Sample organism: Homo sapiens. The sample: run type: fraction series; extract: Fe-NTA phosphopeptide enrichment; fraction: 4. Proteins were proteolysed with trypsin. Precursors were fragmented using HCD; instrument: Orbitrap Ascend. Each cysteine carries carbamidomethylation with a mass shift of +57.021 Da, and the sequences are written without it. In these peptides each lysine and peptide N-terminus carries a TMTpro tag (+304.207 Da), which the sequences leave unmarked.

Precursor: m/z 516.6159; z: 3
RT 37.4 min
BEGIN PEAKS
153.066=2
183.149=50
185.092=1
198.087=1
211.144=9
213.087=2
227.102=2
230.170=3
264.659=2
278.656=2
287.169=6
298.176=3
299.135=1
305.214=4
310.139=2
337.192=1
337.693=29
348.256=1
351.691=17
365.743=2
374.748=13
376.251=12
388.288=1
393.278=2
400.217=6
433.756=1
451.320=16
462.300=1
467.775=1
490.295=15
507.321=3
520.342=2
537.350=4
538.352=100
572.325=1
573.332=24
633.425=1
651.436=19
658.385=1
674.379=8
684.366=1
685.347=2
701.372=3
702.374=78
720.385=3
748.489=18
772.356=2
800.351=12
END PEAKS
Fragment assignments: 451.320 y1+ +K, 538.352 y2+ +S, 651.436 y3+ +I, 748.489 y4+ +P, 374.748 y4++, 376.251 b1+ +A, 490.295 b2+ +N, 800.351 b4+ +T[Phospho]E, 520.342 y2-H2O+, 633.425 y3-H2O+, 365.743 y4-H2O++, 573.332 b3-H3PO4+, 702.374 b4-H3PO4+, 348.256 a1+, 462.300 a2+, 772.356 a4+, 183.149 internal-PI-CO, 211.144 internal-PI, 227.102 internal-EP, 298.176 internal-PIS, 305.214 intact tag
Proposed peptide: ANT[Phospho]EPISK
Certainty: confident
Next best: nothing close
Elemental formula: C52[13C]14H113N12[15N]4O23P
Calculated mass: 1546.8253 Da
Precursor error: +0.4 ppm
Share of listed intensity explained: 78%
Bonds covered: 6 of 7
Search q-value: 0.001